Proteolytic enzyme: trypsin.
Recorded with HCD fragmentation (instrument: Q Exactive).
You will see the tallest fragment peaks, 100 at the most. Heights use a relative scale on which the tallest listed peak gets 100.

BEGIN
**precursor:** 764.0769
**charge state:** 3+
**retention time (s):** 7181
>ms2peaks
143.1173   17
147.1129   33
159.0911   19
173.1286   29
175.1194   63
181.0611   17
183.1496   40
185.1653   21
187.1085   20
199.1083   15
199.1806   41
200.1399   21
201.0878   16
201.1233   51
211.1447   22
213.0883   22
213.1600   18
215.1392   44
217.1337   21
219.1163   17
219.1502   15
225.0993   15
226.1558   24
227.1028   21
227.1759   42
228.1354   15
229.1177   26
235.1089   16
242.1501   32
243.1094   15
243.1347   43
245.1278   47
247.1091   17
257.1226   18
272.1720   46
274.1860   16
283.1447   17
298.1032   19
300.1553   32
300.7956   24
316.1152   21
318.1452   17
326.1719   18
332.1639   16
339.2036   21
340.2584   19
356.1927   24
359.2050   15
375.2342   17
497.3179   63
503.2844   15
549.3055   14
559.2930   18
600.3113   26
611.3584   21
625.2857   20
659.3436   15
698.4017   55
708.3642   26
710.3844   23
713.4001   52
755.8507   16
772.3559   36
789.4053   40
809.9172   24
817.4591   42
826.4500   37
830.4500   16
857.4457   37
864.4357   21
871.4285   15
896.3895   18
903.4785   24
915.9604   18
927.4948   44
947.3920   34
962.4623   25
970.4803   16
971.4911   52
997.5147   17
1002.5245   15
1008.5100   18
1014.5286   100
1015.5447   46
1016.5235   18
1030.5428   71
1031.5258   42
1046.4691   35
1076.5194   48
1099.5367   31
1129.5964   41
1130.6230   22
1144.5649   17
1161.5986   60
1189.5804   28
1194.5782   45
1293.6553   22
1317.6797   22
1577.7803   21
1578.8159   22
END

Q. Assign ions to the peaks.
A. 175.12 y(1) +R | 272.17 y(2) +P | 497.32 y(4) +PK | 611.36 y(5) +N | 698.40 y(6) +S | 826.45 y(7) +Q | 927.49 y(8) +T | 1014.53 y(9) +S | 1161.60 y(10) +F | 1317.68 y(12) +GV | 659.34 y(12)++ | 1577.78 y(14) +PY | 789.41 y(14)++ | 245.13 b(2) +FP | 600.31 b(5) +IQN | 713.40 b(6) +L | 1030.54 b(9) +PYG | 1129.60 b(10) +V | 997.51 y(9)-NH3 | 1144.56 y(10)-NH3 | 217.13 a(2) | 318.15 internal PYG | 339.20 internal PIQ | 356.19 internal IQN

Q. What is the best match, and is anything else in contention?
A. FPIQNLPYGVFSTQSNPKPR
Reliability: 0.90